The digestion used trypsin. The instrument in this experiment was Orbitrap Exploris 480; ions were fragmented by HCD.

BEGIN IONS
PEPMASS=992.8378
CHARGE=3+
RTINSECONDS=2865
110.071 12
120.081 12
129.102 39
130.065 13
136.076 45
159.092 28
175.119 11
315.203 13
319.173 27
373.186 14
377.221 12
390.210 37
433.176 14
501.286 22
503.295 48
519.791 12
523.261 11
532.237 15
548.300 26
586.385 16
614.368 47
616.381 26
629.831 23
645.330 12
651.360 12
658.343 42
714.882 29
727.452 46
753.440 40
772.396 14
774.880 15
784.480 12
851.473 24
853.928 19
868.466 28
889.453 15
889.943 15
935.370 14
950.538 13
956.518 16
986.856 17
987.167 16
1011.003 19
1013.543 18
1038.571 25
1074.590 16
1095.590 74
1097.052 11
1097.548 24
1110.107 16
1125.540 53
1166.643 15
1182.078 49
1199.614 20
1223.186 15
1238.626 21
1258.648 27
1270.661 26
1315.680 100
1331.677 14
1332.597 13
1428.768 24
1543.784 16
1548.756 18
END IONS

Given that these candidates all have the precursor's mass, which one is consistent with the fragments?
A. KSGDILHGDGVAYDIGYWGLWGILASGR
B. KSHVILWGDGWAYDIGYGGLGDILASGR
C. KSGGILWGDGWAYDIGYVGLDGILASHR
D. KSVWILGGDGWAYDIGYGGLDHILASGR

(D)

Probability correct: 99%
Identified fragments: [(110.071, "Imm-H"), (136.076, "Imm-Y"), (159.092, "Imm-W"), (175.119, "y1"), (315.203, "b3"), (319.173, "y3"), (373.186, "y4-NH3"), (377.221, "y7++"), (390.210, "y4"), (501.286, "b4"), (503.295, "y5"), (519.791, "y10++"), (548.300, "y11++"), (614.368, "b5"), (616.381, "y6"), (629.831, "y12++"), (658.343, "y13++"), (714.882, "y14++"), (727.452, "b6"), (753.440, "y7"), (772.396, "y15++"), (774.880, "b14++"), (784.480, "b7"), (853.928, "y16++"), (868.466, "y8"), (889.453, "y17++"), (956.518, "b9"), (987.167, "precursor-NH3+++"), (1011.003, "y19++"), (1013.543, "b10"), (1038.571, "y10"), (1095.590, "y11"), (1125.540, "y22++"), (1182.078, "y23++"), (1199.614, "b11"), (1238.626, "y24++"), (1258.648, "y12"), (1270.661, "b12"), (1315.680, "y13"), (1331.677, "y25++"), (1428.768, "y14"), (1543.784, "y15"), (1548.756, "b14")]
Likely co-fragmented peptide: ATMEVILATKIEGLGAEADLVTVKAGYGR/3 at m/z 992.87, with b4 433.176, y5 523.261, b6 645.330, y6 651.360, y8 851.473, y9 950.538